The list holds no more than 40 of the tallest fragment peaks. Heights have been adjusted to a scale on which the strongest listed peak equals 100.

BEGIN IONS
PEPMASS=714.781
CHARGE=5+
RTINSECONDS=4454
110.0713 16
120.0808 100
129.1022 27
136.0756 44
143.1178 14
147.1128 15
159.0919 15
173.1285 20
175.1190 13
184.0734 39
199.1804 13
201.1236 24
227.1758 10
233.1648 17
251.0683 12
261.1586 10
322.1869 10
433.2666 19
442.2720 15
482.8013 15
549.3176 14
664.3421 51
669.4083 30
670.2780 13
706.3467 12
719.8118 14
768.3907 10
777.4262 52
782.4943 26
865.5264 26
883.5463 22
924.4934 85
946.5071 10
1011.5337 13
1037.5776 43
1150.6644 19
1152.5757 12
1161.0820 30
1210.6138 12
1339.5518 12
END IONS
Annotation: {"y1": 175.1190, "y2": 322.1869, "y4": 549.3176, "y5": 664.3421, "y6": 777.4262, "y7": 924.4934, "y8": 1037.5776, "y9": 1150.6644, "b7": 669.4083, "b8": 782.4943, "b9++": 442.2720, "b17++": 946.5071, "b21++": 1161.0820, "b22++": 1210.6138, "b9-H2O": 865.5264, "b9-H2O++": 433.2666, "b10-H2O++": 482.8013, "b21-NH3++": 1152.5757, "internal TV-CO": 173.1285, "internal LL-CO": 199.1804, "internal TV": 201.1236, "internal LL": 227.1758, "internal LF-CO": 233.1648, "internal LF": 261.1586, "F immonium": 120.0808, "Y immonium": 136.0756}
Assignment: ARVALTGLTVAEYFRDQEGQDVLLFIDNIFR
Certainty: 0.90
Mods: none
Calculated mass: 3568.8678 Da
Explained intensity: 76%
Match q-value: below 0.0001
Measured neutral mass: 3568.869 Da

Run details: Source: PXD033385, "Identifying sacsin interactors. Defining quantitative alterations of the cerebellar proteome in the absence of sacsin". The study covers Homo sapiens and Mus musculus. Sample details: strain: C57BL/6; material: cerebellum; genotype: wild type; extract: whole tissue lysate (8 M urea); method: Orbitrap Exploris 480. Protease used: trypsin. Spectra were acquired by HCD fragmentation.